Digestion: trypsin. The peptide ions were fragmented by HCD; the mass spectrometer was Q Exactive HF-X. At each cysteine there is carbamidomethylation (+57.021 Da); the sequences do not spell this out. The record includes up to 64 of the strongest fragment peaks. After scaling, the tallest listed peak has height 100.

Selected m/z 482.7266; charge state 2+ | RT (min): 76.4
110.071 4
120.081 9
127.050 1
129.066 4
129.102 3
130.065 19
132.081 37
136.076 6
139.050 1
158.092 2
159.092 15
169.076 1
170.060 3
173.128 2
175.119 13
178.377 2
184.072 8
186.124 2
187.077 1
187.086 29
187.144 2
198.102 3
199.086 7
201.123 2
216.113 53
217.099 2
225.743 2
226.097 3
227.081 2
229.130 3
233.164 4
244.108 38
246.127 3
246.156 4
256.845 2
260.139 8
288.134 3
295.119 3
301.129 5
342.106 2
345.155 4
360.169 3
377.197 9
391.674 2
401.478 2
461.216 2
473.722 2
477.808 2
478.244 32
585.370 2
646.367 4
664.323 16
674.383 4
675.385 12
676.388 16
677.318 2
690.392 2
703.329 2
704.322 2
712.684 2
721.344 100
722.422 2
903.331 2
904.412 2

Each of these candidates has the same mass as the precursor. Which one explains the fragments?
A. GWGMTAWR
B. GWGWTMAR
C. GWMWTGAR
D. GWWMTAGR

Candidate B. b and y ions with a match: 5 for A, 8 for B, 4 for C and 3 for D.

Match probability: 0.99
Ions assigned:
- y1-NH3, 158.09
- imm. W, 159.09
- y1, 175.12
- a2, 216.11
- b2-H2O, 226.10
- y2-NH3, 229.13
- b2, 244.11
- y2, 246.16
- int(WT-CO), 260.14
- int(WT), 288.13
- b3, 301.13
- int(GWT), 345.16
- y3-NH3, 360.17
- y3, 377.20
- y4-NH3, 461.22
- prec-H2O²⁺, 473.72
- y4, 478.24
- y5, 664.32
- y6-H2O, 703.33
- y6-NH3, 704.32
- y6, 721.34